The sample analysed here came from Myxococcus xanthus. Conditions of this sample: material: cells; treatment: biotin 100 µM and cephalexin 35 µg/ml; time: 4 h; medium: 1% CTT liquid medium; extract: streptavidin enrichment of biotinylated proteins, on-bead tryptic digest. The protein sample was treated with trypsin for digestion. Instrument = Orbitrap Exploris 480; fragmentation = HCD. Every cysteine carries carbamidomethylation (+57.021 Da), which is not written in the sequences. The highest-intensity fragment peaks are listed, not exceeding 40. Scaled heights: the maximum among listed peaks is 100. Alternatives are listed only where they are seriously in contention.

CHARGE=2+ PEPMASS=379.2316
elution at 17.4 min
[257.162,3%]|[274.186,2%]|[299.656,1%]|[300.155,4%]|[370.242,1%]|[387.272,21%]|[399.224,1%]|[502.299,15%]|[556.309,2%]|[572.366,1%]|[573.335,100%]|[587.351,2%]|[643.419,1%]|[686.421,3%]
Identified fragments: 274.186: y(2) | 387.272: y(3) | 502.299: y(4) | 573.335: y(5) | 686.421: y(6) | 257.162: y(2)-NH3 | 370.242: y(3)-NH3 | 556.309: y(5)-NH3 | 300.155: int IAD | 399.224: int ADLV
Best candidate: AIADLVR, probable
Formula: C33H60N10O10; Neutral mass: 756.449 Da; Order not fixed by the main ion series: V6-R7